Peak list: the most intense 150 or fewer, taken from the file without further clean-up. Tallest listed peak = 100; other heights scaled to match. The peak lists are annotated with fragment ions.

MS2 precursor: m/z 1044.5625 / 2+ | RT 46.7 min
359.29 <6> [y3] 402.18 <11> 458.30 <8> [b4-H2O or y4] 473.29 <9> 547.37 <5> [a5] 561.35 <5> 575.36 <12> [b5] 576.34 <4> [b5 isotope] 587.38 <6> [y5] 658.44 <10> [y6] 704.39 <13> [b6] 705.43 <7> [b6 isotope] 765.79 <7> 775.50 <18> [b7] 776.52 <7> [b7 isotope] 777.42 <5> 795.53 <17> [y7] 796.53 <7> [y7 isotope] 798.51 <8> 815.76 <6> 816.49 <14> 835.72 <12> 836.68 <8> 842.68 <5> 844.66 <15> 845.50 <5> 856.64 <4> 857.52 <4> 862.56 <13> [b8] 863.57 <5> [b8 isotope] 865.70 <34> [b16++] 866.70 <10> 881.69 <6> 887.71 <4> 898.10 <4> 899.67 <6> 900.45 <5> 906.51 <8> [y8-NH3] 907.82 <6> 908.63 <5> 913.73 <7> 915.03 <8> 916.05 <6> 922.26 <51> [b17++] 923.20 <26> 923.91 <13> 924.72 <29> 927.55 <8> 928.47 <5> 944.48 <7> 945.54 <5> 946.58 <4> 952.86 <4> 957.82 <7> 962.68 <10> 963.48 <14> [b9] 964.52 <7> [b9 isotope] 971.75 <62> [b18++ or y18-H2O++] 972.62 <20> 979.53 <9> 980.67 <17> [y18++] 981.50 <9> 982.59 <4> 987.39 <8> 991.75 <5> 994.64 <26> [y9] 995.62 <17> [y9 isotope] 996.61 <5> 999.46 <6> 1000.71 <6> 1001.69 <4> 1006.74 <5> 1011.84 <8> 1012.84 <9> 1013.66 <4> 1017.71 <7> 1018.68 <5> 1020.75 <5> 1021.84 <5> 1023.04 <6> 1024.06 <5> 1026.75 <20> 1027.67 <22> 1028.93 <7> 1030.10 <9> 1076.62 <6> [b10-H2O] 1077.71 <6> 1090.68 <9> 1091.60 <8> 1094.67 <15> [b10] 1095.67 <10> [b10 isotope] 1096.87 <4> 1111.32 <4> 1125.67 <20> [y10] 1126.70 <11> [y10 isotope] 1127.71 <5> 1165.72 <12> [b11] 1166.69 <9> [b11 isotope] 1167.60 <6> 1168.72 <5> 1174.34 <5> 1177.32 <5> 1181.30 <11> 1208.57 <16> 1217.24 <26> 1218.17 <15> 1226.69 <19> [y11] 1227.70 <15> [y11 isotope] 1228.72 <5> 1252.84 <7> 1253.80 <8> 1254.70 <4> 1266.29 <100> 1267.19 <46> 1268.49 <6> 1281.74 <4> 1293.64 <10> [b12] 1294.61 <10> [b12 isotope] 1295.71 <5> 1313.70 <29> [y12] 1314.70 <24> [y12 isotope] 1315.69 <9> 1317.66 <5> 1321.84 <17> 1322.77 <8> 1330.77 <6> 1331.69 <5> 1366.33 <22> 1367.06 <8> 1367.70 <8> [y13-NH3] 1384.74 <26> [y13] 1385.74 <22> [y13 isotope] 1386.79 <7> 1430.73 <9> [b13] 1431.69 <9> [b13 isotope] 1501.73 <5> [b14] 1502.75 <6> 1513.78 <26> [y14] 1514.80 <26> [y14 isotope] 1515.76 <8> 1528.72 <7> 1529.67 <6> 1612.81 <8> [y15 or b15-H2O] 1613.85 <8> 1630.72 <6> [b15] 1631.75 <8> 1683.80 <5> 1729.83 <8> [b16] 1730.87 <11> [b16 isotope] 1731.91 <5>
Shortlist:
* KIYAVEASTMAQHAEVLVK (0.99)
Modifications: none; Chemical formula: C93H154N24O28S; Matched intensity: 43%; Cleavages seen: 14 of 18; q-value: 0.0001; Protein: Histone-arginine methyltransferase CARM1 (CARM1, Q86X55); Position in protein: 209-227; Organism: Homo sapiens; Neutral mass: 2087.110 Da; Residues the ladder does not order: I2-V5, V18-K19

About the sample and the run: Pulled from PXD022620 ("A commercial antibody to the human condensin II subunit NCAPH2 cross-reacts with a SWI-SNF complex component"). This sample is of Homo sapiens origin. Conditions of this sample: extract: on-bead tryptic digest of immunoprecipitate; method: Orbitrap Fusion Lumos, 50 cm C18 column. Digestion of the proteins employed trypsin. Spectra were acquired by CID fragmentation. Fragment m/z values are accurate only to about 0.5.